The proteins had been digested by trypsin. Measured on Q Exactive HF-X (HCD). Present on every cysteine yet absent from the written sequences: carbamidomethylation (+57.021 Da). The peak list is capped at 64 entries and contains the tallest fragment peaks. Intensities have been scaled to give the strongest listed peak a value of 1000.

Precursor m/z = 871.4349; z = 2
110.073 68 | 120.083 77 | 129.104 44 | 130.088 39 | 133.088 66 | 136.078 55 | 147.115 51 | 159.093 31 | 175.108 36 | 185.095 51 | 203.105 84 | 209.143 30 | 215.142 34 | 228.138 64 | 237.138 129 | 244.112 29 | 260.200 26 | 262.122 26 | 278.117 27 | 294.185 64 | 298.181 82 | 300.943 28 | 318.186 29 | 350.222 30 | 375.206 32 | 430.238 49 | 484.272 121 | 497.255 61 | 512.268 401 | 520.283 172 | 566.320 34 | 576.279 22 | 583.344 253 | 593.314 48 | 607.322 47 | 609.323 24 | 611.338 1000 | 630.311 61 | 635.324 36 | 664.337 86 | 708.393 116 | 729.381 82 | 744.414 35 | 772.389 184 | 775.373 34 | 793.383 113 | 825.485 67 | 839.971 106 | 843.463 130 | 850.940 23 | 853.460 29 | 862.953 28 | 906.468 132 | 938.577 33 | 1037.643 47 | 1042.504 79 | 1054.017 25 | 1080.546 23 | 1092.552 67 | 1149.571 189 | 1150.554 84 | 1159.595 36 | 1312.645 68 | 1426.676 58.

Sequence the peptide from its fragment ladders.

Given a precursor m/z of 871.4349 and a charge of 2+, the neutral mass equals 1740.855 Da.

Take water plus a proton (19.018) as the start and read the y series from the C-terminus:
y1 147.115: +128.097 = K
y2 294.185: +147.070 = F
y4 520.283: +226.098 = a gap that fits E + P (order open)
y5 607.322: +87.039 = S
y6 664.337: +57.015 = G
y7 793.383: +129.046 = E
y8 906.468: +113.085 = L/I
y9 1092.552: +186.084 = W
y10 1149.571: +57.019 = G
y11 1312.645: +163.074 = Y
y12 1426.676: +114.031 = N
From the last y ion to the whole peptide (MH+): 315.19 = unidentified residues

b fragments, read from the N-terminus, starting with one proton (1.007):
b2 203.105: +202.098 = maybe T + T
b4 430.238: +227.133 = a gap that fits A + R, or L/I + N, or Q + V (order open)

Given the precursor mass, the b ion at 203.105 and the y ion at 1426.676 break bonds that are 113.09 apart: L/I

These steps get as far as [gap 202.098]LNYGWLEGS[gap 226.098]FK, leaving the gaps open. Each L may be isoleucine.

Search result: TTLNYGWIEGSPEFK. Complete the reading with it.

The gap of 202.098 is TT, calculated 202.095.
The gap of 226.098 is PE, calculated 226.095.
Its calculated mass is 1740.836 Da, and the precursor gives 1740.855.

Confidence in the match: confident
Marked peaks:
147.115  y1
294.185  y2
520.283  y4
607.322  y5
664.337  y6
793.383  y7
906.468  y8
1092.552  y9
1149.571  y10
1312.645  y11
1426.676  y12
203.105  b2
430.238  b4
129.104  y1-H2O
130.088  y1-NH3
775.373  y7-H2O
185.095  b2-H2O
298.181  b3-H2O
576.279  b5-NH3
175.108  a2
120.083  immonium F
136.078  immonium Y
159.093  immonium W